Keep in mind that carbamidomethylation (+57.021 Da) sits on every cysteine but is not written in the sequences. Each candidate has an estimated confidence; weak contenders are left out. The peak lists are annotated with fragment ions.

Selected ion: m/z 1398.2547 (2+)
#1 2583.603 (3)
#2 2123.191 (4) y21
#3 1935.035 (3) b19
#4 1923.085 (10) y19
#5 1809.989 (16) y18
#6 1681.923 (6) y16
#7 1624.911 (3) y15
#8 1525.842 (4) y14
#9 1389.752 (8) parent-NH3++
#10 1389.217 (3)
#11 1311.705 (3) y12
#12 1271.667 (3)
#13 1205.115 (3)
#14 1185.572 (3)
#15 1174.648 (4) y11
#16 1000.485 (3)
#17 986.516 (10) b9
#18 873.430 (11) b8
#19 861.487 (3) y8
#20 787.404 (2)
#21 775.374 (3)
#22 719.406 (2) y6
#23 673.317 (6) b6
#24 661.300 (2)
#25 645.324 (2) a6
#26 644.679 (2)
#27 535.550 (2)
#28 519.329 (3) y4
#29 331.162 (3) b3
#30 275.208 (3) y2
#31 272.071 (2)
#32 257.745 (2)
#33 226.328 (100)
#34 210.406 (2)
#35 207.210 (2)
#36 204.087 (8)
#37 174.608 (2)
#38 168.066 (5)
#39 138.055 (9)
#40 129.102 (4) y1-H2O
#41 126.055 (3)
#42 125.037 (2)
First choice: SKDDQVTVIGAGVTLHEALAAAEMLKK
Confidence: secure
Modifications: none
Theoretical neutral mass: 2794.4899 Da
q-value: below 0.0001
Protein: Transketolase (Tkt, P50137)
Taxon: Rattus norvegicus
Residues the ladder does not order: S1-D3, D4-V6, T7-V8, G10-A11, T14-L15, E17-L19, A22-E23, M24-L25

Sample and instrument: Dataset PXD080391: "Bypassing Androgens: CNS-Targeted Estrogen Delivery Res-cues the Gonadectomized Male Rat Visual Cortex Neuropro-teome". Sample species: Rattus norvegicus. Sample details: strain: Brown Norway; material: visual cortex; treatment: orchiectomy. The proteins were cleaved with trypsin. Spectrometer: Orbitrap Exploris 480.